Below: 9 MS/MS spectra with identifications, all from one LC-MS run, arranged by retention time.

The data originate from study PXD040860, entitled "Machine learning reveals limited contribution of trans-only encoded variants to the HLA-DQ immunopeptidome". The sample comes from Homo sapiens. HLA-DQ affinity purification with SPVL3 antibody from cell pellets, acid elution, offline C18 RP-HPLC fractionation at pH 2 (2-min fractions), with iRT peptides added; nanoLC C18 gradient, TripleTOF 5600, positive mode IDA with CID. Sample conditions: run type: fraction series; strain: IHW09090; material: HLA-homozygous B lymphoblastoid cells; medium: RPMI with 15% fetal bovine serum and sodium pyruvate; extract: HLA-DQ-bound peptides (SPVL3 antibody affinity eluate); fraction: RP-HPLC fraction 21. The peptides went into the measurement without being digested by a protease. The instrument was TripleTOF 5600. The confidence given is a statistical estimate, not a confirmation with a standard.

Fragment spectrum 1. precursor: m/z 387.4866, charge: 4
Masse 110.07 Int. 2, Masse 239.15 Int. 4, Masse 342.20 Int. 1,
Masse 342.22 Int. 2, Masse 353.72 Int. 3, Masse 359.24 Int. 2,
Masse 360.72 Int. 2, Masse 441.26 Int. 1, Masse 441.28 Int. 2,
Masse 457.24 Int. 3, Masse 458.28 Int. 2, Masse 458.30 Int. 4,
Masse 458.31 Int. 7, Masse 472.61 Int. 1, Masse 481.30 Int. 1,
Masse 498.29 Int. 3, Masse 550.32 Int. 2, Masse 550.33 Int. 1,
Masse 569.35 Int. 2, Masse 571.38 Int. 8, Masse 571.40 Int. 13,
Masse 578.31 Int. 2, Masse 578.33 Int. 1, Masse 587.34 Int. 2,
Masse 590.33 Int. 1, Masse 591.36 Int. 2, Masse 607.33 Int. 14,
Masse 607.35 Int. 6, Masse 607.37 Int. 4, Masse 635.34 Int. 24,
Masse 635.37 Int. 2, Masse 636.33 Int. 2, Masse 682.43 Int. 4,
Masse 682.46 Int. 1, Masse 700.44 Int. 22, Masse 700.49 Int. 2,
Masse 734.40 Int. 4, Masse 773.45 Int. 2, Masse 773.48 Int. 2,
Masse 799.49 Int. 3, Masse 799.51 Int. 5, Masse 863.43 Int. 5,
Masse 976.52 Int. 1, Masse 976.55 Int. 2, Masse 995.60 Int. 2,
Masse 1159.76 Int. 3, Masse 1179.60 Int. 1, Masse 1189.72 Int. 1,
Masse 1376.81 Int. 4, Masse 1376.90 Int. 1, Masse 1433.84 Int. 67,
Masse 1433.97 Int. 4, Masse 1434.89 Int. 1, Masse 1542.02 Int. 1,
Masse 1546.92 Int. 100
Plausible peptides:
1. IGAVRGGHVEIVRAL (prob. 0.99)
Molecular formula: C68H119N23O18
Intensity explained: 63%
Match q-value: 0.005
Protein: Kinase D-interacting substrate of 220 kDa (KIDINS220, Q9ULH0)
Location: 274-288
Annotation:
- imm(H), 110.07
- y3-NH3, 342.22
- internal VEIV, 441.28
- y4, 458.31
- b14(3+), 472.61
- y5, 571.40
- y6-H2O, 682.43
- y6, 700.44
- y7, 799.51
- b10, 976.55
- y13, 1376.81
- y14, 1433.84
- prec, 1546.92

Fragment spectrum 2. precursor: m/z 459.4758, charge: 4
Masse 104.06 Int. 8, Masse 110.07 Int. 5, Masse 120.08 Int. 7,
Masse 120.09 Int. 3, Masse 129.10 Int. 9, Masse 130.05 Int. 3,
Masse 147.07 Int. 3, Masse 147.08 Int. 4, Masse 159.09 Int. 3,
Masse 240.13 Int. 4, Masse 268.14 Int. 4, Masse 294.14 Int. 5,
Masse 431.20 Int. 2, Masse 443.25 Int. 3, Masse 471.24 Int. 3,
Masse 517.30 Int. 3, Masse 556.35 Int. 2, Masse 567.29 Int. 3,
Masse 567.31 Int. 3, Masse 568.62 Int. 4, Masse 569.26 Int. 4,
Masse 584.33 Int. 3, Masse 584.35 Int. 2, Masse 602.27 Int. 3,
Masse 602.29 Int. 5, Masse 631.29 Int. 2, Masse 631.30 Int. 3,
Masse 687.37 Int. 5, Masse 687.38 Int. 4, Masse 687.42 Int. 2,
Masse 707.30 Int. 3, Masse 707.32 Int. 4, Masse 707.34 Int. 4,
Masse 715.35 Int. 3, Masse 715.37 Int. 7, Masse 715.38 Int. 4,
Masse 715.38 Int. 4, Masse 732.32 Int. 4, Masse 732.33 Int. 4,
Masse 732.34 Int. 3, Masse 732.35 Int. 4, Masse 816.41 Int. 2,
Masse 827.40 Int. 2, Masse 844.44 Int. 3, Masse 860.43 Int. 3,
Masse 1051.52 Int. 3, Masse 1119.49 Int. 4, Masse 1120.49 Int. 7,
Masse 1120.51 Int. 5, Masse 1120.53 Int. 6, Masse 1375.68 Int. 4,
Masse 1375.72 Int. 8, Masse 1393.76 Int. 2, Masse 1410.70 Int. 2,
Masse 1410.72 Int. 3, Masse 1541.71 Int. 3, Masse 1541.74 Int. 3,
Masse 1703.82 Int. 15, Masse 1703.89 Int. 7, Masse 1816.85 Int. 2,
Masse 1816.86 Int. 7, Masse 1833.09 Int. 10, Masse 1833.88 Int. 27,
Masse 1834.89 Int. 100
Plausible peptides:
1. MQRWIMEKTAEHFQ (prob. 0.99)
Molecular formula: C81H123N23O22S2
Intensity explained: 47%
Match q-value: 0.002
Protein: 45 kDa calcium-binding protein (SDF4, Q9BRK5)
Location: 123-136
Annotation:
- imm(M), 104.06
- imm(H), 110.07
- imm(F), 120.08
- y1-NH3, 130.05
- y2, 294.14
- y3, 431.20
- y13(3+), 568.62
- b4, 602.29
- y5, 631.29
- a5, 687.38
- b5, 715.37
- y6, 732.33
- y7, 860.43
- y9, 1120.51
- b12, 1541.74
- y13, 1703.82
- prec, 1834.89

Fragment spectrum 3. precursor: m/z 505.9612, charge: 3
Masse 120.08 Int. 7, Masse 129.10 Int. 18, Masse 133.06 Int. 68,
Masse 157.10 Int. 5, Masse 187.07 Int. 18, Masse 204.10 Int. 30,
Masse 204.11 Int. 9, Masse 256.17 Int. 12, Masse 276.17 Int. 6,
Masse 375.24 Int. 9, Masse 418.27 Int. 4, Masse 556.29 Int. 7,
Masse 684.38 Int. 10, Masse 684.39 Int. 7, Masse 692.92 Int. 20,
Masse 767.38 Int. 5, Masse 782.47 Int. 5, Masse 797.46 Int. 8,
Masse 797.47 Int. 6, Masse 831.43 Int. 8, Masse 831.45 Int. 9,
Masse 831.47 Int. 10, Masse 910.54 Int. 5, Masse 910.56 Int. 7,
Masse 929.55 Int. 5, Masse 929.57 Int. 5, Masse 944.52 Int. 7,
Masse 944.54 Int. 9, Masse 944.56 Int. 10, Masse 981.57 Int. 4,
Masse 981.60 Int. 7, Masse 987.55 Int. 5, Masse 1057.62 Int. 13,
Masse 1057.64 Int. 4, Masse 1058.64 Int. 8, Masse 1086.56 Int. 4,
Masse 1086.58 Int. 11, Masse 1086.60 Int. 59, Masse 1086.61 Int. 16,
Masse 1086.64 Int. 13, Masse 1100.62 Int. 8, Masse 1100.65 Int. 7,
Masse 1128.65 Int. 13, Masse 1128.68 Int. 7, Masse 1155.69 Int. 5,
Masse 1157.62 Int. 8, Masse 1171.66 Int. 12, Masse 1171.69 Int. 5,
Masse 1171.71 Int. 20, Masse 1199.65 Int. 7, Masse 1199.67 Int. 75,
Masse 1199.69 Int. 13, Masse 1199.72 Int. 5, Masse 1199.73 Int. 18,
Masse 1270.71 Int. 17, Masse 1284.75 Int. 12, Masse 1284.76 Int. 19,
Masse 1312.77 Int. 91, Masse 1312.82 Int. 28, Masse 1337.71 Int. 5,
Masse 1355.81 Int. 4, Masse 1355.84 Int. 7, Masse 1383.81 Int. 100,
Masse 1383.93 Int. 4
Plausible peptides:
1. VGVFKNGRVEIIAN (prob. 0.90)
Molecular formula: C68H114N20O19
Intensity explained: 43%
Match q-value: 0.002
Protein: Endoplasmic reticulum chaperone BiP (HSPA5, P11021)
Location: 42-55
Annotation:
- imm(F), 120.08
- a2, 129.10
- y1, 133.06
- b2, 157.10
- y2-NH3, 187.07
- y2, 204.10
- b3, 256.17
- internal FK, 276.17
- internal VFK, 375.24
- b7-H2O, 684.38
- y7-NH3, 797.46
- b10, 1086.61
- b11, 1199.69
- b12, 1312.77
- a13, 1355.81
- b13, 1383.81

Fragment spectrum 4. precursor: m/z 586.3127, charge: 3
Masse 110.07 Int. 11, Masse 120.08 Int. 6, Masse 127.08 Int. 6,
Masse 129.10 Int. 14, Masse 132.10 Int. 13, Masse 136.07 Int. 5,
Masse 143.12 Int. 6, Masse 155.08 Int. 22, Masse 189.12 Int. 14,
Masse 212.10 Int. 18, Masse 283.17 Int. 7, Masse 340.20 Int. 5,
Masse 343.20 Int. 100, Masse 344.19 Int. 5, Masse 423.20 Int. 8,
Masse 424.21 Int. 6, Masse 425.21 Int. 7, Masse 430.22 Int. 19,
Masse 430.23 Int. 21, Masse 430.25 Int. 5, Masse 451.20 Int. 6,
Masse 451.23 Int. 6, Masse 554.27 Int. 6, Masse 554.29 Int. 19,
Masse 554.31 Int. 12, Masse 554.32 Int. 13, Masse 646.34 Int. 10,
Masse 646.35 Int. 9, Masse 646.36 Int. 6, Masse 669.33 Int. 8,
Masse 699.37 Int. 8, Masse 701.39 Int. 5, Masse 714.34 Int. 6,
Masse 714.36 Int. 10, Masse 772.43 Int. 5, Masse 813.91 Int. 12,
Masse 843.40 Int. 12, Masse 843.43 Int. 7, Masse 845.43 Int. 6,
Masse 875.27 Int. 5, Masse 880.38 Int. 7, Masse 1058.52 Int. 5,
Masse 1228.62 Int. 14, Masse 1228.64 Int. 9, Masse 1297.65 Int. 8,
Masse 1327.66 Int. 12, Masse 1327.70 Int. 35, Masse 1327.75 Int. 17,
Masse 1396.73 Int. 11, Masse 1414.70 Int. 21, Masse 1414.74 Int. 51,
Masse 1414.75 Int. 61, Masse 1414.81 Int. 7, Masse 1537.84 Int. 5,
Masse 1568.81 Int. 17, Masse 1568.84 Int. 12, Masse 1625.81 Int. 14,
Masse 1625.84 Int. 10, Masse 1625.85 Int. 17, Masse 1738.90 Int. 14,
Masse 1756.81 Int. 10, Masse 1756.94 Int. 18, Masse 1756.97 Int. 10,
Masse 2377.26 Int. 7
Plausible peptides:
1. GPGKTSWEKGSLVSPGGL (prob. 0.99)
Molecular formula: C78H125N21O25
Intensity explained: 42%
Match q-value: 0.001
Protein: Protein mono-ADP-ribosyltransferase PARP14 (PARP14, Q460N5)
Location: 997-1014
Annotation:
- y1, 132.10
- b2, 155.08
- y2, 189.12
- b3, 212.10
- internal PGK, 283.17
- b4, 340.20
- y4, 343.20
- y5, 430.23
- b14-NH3(2+), 699.37
- b7, 714.36
- b8, 843.40
- b12, 1228.64
- b13, 1327.70
- b14-H2O, 1396.73
- b14, 1414.74
- b16, 1568.81
- b17, 1625.84

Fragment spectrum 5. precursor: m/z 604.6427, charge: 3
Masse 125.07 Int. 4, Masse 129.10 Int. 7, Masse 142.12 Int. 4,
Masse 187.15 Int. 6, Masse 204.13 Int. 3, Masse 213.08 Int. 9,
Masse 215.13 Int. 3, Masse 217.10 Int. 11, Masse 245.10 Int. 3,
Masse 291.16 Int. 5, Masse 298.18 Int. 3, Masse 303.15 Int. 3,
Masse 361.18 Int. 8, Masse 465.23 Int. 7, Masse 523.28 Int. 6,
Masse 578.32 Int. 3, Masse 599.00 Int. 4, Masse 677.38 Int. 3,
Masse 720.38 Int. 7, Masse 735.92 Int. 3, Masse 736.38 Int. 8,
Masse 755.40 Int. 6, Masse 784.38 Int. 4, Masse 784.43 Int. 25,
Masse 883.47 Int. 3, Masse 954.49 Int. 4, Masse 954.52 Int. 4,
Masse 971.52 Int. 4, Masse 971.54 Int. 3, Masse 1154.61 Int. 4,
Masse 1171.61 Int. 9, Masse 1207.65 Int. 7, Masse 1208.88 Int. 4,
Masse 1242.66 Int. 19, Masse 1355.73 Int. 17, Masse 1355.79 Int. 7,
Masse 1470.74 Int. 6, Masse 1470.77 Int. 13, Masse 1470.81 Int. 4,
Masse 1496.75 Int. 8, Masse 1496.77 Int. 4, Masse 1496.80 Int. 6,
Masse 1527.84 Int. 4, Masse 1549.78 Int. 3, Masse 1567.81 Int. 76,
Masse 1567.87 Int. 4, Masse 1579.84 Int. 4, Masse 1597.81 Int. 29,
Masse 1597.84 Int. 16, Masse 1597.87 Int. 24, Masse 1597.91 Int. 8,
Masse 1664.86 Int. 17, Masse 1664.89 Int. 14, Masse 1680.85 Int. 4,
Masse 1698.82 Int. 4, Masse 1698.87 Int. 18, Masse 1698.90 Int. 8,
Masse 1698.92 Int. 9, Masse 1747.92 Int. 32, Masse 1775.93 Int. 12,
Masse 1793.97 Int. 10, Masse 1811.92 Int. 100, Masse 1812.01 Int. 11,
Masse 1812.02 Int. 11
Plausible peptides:
1. M(ox)PPDIAAEAQALRREQ (prob. 0.90)
Molecular formula: C75H126N24O26S
Intensity explained: 45%
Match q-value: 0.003
Protein: E3 ubiquitin-protein ligase HUWE1 (HUWE1, Q7Z6Z7)
Location: 3085-3100
Annotation:
- a2, 217.10
- b2, 245.10
- y6-NH3, 755.40
- y14(2+), 784.43
- y7-NH3, 883.47
- y8-NH3, 954.52
- y8, 971.54
- y10-NH3, 1154.61
- y10, 1171.61
- y11, 1242.66
- y12, 1355.73
- y13, 1470.77
- y14-H2O, 1549.78
- y14, 1567.81
- y15, 1664.86
- prec, 1811.92

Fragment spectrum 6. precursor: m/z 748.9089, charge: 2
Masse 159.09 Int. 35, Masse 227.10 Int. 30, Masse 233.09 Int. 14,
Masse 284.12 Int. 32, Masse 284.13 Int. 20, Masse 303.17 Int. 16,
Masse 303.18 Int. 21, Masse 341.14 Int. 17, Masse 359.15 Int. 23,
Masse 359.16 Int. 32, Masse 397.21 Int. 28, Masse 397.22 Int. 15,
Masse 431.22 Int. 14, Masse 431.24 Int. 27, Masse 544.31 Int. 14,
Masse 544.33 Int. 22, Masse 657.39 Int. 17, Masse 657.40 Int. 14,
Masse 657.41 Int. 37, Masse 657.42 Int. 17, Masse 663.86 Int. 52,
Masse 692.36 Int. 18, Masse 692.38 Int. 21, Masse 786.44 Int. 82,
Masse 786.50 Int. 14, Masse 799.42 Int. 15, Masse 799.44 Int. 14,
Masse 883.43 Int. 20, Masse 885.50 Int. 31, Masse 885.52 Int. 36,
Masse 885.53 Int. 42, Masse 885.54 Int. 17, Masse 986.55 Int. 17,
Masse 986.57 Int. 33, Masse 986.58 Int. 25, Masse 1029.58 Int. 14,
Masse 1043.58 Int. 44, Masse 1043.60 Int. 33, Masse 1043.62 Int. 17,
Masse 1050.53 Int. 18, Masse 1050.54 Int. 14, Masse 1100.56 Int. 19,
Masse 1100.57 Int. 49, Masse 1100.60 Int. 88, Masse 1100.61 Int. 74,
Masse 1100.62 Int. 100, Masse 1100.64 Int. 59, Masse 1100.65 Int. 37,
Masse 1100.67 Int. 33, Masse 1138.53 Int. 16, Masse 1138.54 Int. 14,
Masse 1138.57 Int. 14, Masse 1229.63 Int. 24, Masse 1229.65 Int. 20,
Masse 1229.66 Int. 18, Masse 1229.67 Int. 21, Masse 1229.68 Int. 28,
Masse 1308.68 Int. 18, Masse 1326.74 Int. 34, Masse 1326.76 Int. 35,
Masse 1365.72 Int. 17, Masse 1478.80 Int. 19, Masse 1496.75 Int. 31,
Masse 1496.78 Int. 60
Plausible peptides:
1. LGPEGGTVELIQGRA (prob. 0.99)
Molecular formula: C64H109N19O22
Intensity explained: 30%
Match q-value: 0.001
Protein: Endoglin (ENG, P17813)
Location: 497-511
Annotation:
- internal GPE, 284.12
- y3, 303.18
- internal GPEG, 341.14
- b4, 397.21
- y4, 431.24
- y5, 544.33
- y6, 657.40
- y13(2+), 663.86
- y14(2+), 692.36
- y7, 786.44
- y8, 885.52
- y9, 986.57
- y10, 1043.58
- y11, 1100.61
- y12, 1229.65
- y13-H2O, 1308.68
- y14-H2O, 1365.72

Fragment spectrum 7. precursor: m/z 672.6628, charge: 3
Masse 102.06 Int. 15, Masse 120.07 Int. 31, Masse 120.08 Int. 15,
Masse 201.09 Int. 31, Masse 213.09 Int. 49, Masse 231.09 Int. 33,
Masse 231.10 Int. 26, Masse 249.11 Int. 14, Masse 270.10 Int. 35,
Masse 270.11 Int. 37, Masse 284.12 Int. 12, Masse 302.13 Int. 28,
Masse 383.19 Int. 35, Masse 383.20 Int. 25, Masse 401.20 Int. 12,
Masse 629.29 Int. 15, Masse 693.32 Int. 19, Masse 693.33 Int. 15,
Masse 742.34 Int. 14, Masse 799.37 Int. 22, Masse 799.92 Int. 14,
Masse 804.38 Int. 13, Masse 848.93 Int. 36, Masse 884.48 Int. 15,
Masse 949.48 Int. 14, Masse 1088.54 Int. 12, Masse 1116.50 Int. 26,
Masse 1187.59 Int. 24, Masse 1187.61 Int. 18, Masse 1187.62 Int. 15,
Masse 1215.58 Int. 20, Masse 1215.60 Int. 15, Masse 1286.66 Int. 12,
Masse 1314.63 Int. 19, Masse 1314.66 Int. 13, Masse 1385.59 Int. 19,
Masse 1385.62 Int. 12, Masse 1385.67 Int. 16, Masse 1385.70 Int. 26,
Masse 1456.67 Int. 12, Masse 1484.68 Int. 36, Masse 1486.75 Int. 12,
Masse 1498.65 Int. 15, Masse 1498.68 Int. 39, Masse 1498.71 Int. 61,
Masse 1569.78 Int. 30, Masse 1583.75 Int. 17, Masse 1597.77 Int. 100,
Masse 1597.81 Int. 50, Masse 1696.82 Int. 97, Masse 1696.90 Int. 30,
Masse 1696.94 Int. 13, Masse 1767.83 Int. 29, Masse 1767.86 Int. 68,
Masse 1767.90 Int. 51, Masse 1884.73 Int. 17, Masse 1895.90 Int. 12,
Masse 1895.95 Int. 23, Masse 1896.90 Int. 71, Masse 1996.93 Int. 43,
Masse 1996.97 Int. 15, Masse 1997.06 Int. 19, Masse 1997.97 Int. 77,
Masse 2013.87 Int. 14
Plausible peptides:
1. LPGDPFDNSSRPSQVVAET (prob. 0.90)
Molecular formula: C86H134N24O32
Intensity explained: 34%
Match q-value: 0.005
Protein: Elongation factor 2 (EEF2, P13639)
Location: 820-838
Annotation:
- y1, 120.07
- imm(F), 120.08
- y2-H2O, 231.10
- y2, 249.11
- y3-H2O, 302.13
- b4, 383.19
- y4-H2O, 401.20
- b7, 742.34
- b15(2+), 799.37
- b16(2+), 848.93
- b14, 1498.68
- b15, 1597.77
- b16, 1696.82
- b17, 1767.86
- b18, 1896.90

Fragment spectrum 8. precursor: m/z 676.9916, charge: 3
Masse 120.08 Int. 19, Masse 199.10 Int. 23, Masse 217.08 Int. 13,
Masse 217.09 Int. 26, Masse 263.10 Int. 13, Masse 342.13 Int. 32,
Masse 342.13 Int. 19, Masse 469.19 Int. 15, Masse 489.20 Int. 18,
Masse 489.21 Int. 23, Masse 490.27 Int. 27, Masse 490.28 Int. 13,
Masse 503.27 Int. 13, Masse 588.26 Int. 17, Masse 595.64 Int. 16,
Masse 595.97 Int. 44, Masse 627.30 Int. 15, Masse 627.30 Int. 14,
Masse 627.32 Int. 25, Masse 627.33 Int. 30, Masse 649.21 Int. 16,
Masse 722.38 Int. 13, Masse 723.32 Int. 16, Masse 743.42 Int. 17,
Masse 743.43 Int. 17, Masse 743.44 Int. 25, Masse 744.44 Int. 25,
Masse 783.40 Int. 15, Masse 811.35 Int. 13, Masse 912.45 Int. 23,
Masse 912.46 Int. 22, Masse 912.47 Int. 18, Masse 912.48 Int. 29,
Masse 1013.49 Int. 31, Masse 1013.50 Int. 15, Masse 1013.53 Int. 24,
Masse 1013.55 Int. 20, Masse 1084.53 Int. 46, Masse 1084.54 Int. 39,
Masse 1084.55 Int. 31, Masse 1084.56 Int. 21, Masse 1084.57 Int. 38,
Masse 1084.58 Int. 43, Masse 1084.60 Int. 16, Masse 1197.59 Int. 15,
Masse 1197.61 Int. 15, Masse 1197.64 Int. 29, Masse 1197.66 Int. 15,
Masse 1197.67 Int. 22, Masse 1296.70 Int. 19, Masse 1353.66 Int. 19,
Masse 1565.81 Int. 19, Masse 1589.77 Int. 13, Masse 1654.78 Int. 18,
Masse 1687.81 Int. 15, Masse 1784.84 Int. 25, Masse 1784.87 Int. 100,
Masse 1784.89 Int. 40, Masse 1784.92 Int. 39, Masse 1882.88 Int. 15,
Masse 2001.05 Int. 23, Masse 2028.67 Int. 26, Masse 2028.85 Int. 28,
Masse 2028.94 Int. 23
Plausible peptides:
1. DEPEDFVIATGEVHSVRE (prob. 0.99)
Molecular formula: C87H133N23O33
Intensity explained: 20%
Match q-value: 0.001
Protein: GDP-mannose 4,6 dehydratase (GMDS, O60547)
Location: 266-283
Annotation:
- a2, 217.08
- b3, 342.13
- y4, 490.27
- y5, 627.32
- y13(2+), 722.38
- y8, 912.45
- y9, 1013.50
- y10, 1084.54
- y11, 1197.61
- y12, 1296.70
- y15, 1687.81
- y16, 1784.89
- prec, 2028.94

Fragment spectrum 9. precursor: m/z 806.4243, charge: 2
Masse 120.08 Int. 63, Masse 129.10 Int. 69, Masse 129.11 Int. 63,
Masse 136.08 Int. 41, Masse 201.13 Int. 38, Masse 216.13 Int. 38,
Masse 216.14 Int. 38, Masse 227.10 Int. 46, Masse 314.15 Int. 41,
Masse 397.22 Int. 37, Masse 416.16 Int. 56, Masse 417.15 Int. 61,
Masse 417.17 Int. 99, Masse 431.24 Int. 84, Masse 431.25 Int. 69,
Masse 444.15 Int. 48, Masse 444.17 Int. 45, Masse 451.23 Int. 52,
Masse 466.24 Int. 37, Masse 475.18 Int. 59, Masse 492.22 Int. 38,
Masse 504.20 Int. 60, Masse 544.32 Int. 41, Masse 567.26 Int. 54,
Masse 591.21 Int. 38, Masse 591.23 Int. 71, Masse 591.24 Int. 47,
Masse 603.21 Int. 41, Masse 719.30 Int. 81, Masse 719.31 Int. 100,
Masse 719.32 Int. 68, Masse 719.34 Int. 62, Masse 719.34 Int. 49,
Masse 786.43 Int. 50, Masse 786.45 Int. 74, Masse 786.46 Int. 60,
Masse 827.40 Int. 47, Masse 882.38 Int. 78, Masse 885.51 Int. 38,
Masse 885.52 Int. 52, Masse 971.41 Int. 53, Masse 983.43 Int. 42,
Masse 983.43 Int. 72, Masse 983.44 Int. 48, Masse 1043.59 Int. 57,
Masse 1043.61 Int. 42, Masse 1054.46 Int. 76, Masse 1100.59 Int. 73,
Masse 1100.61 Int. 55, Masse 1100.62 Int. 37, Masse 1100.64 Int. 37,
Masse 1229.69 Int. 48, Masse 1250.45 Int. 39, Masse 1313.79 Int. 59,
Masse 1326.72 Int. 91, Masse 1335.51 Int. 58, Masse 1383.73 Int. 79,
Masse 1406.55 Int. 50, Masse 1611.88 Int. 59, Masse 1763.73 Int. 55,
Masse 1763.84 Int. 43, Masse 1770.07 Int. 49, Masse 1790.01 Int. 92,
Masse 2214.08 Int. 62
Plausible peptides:
1. DLGPEGGTVELIQGRA (prob. 0.99)
Molecular formula: C68H114N20O25
Intensity explained: 15%
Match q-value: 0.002
Protein: Endoglin (ENG, P17813)
Location: 496-511
Annotation:
- a2, 201.13
- y4, 431.24
- y5, 544.32
- y7, 786.45
- y8, 885.51
- y10, 1043.59
- y11, 1100.61
- y13, 1326.72
- y14, 1383.73